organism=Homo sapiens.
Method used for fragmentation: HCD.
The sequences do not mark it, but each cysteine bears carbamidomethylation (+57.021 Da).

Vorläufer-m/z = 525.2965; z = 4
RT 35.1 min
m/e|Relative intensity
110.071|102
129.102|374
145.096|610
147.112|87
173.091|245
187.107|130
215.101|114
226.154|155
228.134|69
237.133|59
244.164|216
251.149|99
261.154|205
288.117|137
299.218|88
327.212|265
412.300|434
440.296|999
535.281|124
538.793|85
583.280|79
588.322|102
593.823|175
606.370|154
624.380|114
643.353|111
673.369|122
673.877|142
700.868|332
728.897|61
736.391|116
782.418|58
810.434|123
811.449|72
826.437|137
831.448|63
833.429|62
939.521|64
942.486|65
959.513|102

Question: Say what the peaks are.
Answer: 147.11: y1, 244.16: y2, 826.44: y7, 939.52: y8, 538.79: y9++, 588.32: y10++, 327.21: b3, 440.30: b4, 624.38: b6, 810.43: b8, 129.10: y1-H2O, 226.15: y2-H2O, 728.90: y13-H2O++, 606.37: b6-H2O, 736.39: b7-NH3, 299.22: a3, 412.30: a4, 110.07: Imm-H

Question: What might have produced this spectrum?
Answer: RGLLPSEGIVHLHSETKPK
Est. probability: 99%
Next best: none in contention

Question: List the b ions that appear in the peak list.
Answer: b3, b4, b6 and b8.

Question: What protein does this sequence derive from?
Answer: Testis-expressed protein 9 (TEX9, Q8N6V9), residues 88 to 106.

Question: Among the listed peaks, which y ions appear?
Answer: y1, y2, y7, y8, y9 and y10.

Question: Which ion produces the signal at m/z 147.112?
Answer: Assignment for m/z 147.112: y1, i.e. the last residue (K), charge 1+.